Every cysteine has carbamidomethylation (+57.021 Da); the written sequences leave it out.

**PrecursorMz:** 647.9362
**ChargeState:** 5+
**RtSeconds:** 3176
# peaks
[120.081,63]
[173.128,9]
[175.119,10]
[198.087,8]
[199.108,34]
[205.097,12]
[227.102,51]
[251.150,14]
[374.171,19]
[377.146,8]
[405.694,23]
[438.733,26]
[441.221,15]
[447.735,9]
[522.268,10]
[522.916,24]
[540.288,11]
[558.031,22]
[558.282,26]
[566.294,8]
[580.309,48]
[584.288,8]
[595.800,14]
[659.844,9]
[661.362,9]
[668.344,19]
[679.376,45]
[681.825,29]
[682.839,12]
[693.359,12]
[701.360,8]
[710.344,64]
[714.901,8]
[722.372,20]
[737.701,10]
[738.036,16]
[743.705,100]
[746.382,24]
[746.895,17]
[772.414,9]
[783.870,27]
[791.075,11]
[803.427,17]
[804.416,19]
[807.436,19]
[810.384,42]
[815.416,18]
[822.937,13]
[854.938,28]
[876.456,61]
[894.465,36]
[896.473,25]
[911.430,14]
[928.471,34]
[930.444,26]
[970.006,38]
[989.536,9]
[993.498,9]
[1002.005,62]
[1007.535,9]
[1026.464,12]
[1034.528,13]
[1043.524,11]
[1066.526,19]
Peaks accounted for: 175.119 y1, 584.288 y4, 810.384 y6, 405.694 y6++, 911.430 y7, 746.895 y12++, 804.416 y13++, 854.938 y14++, 928.471 y15++, 1002.005 y16++, 668.344 y16+++, 1066.526 y17++, 743.705 y18+++, 251.150 b2, 580.309 b5, 679.376 b6, 807.436 b7, 894.465 b8, 447.735 b8++, 746.382 y6-CH4SO, 659.844 y11-H2O++, 714.901 y12-CH4SO++, 772.414 y13-CH4SO++, 822.937 y14-CH4SO++, 896.473 y15-CH4SO++, 970.006 y16-CH4SO++, 993.498 y16-NH3++, 1034.528 y17-CH4SO++, 661.362 b6-H2O, 876.456 b8-H2O, 438.733 b8-H2O++, 989.536 b9-H2O, 199.108 TP internal, 227.102 PE internal, 374.171 PEF internal, 120.081 imm. F
Best candidate: IHSIEVQSLPEFFTN(+0.98)RIPSKTPEVYM(+15.99)R
Confidence in the match: strong, 95%
Modified residues: deamidation on N15 and oxidation on M26; Monoisotopic mass: 3234.6383 Da; Matched intensity: 68%; Backbone bonds with an ion: 16 of 26; Measured neutral mass: 3234.645 Da

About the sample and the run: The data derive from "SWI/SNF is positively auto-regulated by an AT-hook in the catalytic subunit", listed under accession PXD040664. This sample is of Saccharomyces cerevisiae origin. Conditions of this sample: material: purified SWI/SNF complex bound to nucleosomes; treatment: BS3 crosslinking; dose: 115 uM BS3; time: 2 h crosslinking. The protein sample was treated with trypsin for digestion. The instrument was LTQ Orbitrap Elite, and the fragmentation method was HCD.